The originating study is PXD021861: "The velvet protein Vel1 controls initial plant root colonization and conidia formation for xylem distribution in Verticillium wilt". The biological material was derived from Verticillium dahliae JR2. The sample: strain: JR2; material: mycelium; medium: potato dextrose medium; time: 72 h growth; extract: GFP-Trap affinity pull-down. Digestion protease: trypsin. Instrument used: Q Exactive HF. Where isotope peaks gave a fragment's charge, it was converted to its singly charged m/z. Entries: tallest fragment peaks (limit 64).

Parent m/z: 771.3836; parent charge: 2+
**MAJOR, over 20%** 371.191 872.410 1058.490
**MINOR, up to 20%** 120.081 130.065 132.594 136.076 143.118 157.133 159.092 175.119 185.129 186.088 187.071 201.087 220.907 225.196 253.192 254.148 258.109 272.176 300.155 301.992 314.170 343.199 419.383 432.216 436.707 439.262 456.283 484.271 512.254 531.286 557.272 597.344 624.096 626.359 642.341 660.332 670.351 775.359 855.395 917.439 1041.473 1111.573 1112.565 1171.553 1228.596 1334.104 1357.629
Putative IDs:
1. IAEGIWPDEVQER	0.99
Calculated mass: 1540.7522 Da | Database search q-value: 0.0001 | Neutral mass: 1540.753 Da | Order not fixed by the main ion series: I1-A2, Q11-E12
Interpreted peaks: 157.133 is a2; 159.092 is immonium W; 175.119 is y1; 185.129 is b2; 187.071 is int. EG; 201.087 is int. AE; 258.109 is int. QE; 300.155 is int. EGI; 314.170 is b3; 343.199 is a4; 371.191 is b4; 432.216 is y3; 436.707 is y7^2; 456.283 is a5; 484.271 is b5; 531.286 is y4; 660.332 is y5; 670.351 is b6; 775.359 is y6; 855.395 is y7-NH3; 872.410 is y7; 1041.473 is y8-NH3; 1058.490 is y8; 1171.553 is y9; 1228.596 is y10; 1357.629 is y11